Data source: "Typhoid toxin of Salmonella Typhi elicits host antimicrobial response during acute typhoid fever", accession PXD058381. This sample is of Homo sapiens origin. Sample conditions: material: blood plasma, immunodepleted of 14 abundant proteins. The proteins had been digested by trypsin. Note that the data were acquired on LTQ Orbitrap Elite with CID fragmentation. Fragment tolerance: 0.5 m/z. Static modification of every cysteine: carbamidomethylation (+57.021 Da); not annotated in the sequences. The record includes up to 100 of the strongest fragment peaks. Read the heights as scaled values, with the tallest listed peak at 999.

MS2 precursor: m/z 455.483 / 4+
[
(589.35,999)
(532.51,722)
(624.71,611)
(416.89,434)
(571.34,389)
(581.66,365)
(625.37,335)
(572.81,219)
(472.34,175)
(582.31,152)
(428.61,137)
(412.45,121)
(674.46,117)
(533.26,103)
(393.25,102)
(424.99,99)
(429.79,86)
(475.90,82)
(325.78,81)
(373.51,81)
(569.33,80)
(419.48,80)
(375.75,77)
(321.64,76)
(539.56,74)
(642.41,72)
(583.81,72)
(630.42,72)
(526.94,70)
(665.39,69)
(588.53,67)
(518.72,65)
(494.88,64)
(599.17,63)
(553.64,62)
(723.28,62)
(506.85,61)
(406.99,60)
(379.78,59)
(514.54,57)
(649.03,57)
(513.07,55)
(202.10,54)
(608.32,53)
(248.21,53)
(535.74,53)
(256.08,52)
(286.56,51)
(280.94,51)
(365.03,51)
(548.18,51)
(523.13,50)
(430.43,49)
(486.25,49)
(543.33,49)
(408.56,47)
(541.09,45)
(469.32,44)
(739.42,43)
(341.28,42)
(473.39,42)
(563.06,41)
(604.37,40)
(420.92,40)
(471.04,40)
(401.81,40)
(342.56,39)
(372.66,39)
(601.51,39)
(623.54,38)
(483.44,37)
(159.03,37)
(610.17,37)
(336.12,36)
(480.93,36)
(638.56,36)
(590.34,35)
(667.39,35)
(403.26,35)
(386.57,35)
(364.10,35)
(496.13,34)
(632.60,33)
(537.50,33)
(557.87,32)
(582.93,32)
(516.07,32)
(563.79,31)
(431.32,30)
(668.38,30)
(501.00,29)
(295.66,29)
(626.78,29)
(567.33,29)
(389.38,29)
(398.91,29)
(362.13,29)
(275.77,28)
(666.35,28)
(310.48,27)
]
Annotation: 248.21 (y2 +TK) | 610.17 (y5 +SCD) | 723.28 (y6 +L) | 532.51 (y9++ +M(ox)GH) | 589.35 (y10++ +L) | 393.25 (y10+++) | 624.71 (y11++ +A) | 416.89 (y11+++) | 674.46 (y12++ +V) | 472.34 (b4) | 571.34 (b5 +V) | 642.41 (b6 +A) | 473.39 (b4 M+1)
Peptide: KITEVALM(ox)GHLSCDTK
Posterior probability: 0.99
Mods: oxidation on M8
Chemical formula: C76H131N21O26S2
Monoisotopic mass: 1817.9016 Da
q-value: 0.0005
Protein: Apolipoprotein B-100 (APOB, P04114)
Residues: 1100-1115